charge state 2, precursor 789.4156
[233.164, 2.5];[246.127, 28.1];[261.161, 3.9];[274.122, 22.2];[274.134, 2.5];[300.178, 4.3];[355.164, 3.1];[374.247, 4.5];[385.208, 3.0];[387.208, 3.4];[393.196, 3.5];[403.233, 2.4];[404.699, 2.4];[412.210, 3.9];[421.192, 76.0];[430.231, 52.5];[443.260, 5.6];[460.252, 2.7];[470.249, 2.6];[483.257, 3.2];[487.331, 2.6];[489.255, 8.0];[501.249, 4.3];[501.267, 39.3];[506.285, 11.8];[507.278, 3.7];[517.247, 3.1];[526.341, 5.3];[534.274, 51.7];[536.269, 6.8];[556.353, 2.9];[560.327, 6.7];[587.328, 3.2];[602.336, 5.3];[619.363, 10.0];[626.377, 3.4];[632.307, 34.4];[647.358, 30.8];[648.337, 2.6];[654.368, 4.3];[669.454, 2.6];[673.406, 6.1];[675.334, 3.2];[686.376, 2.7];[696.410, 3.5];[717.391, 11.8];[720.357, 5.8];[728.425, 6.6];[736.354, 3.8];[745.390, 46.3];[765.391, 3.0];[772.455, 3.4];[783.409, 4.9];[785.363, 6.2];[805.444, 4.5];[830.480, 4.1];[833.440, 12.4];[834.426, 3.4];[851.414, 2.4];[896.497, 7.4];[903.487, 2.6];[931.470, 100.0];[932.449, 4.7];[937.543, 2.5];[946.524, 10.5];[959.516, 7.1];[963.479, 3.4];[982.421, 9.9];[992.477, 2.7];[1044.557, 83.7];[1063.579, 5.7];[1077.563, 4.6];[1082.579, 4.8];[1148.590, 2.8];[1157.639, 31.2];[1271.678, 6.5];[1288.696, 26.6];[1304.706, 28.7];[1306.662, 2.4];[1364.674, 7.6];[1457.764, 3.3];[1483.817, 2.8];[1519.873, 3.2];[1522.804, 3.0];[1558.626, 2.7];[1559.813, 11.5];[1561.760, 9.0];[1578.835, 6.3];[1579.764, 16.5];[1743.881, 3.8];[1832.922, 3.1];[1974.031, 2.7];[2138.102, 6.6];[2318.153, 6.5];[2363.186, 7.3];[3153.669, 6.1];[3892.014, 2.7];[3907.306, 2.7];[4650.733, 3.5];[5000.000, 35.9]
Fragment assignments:
- y8, 931.470
- y9, 1044.557
- b3, 421.192
- y4, 430.231
- b4, 534.274
- y7, 745.390
- y5, 501.267
- y6, 632.307
- y10, 1157.639
- b5, 647.358
- y11, 1304.706
- a2, 246.127
- b2, 274.122
- b6, 833.440
- b7, 946.524
- a5, 619.363
- FLLW internal, 560.327
- LLWL internal, 526.341
- b8, 1077.563
- a6, 805.444
- IF internal, 261.161
- a3, 393.196
- y5-H2O, 483.257
- APGE internal, 355.164
- b9, 1148.590
- IFLL internal, 487.331
- IF-CO internal, 233.164
Sequence: C(cam)IFLLWLMAPGEK (prob. 99%)
Backbone bonds with an ion: 8 of 12
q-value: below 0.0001
Protein: Receptor expression-enhancing protein (BJG266_LOCUS2508, A0A813PJM3)

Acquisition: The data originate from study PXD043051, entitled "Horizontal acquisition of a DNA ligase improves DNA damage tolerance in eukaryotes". Species sampled: Adineta vaga. The enzyme used for digestion was trypsin. The peptides were measured on timsTOF Pro.